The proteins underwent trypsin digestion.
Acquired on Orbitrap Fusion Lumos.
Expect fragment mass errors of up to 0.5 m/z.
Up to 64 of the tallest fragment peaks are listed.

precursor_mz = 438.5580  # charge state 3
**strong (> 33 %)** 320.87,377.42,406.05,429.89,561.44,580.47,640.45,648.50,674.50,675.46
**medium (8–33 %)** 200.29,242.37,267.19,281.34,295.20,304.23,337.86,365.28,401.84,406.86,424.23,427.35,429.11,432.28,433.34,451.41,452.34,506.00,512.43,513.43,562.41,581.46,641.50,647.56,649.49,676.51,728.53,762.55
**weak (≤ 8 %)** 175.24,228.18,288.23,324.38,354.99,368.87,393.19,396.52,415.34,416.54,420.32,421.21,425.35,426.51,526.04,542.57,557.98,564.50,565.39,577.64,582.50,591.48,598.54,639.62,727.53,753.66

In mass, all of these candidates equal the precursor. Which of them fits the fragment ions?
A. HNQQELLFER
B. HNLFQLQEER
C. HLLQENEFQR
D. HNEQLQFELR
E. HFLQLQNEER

(B)

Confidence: 99%
Assignments: y(4) 561.44, b(5) 640.45, b(5)(2+) 320.87, b(6)(2+) 377.42, y(5) 674.50, y(3) 433.34, b(4) 512.43, b(5)+i 641.50, y(5)(2+) 337.86, y(4)+i 562.41, b(8)(2+) 506.00, y(6)(2+) 401.84, y(2) 304.23, y(4)(2+) 281.34, b(3) 365.28, b(4)+i 513.43, y(3)-H2O 415.34, b(6) 753.66, y(1) 175.24